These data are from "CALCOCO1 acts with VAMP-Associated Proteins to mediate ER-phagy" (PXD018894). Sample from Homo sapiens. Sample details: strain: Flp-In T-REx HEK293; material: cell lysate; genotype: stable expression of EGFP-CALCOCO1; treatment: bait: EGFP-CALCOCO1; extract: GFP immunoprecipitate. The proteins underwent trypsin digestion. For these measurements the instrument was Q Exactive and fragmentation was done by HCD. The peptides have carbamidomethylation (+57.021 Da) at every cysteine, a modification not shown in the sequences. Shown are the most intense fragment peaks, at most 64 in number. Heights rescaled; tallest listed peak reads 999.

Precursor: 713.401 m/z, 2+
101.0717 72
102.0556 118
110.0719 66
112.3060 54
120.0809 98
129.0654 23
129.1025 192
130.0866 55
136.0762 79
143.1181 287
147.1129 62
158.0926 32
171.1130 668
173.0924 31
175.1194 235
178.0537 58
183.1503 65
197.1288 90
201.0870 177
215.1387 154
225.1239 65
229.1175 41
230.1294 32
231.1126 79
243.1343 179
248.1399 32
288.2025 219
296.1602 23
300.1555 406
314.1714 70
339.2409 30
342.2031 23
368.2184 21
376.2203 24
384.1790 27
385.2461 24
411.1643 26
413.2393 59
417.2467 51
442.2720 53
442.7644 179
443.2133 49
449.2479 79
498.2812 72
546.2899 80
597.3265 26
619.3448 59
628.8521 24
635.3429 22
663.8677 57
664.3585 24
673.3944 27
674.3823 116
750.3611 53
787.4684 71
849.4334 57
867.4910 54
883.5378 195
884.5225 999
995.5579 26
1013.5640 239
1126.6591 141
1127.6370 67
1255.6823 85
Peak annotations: y1 (175.12); y2 (288.20); y7 (884.52); y7^2 (442.76); y8 (1013.56); y9 (1126.66); b3 (300.16); b4 (413.24); y1-NH3 (158.09); y7-NH3 (867.49); y8-H2O (995.56); y8-H2O^2 (498.28); a4 (385.25); DIL internal (342.20); imm. E (102.06); imm. H (110.07)
Proposed sequence: ADILEMTVKHLR (90%)
PTMs: none
Monoisotopic mass: 1424.7810 Da
Explained intensity: 42%
Species: Homo sapiens
Measured neutral mass: 1424.787 Da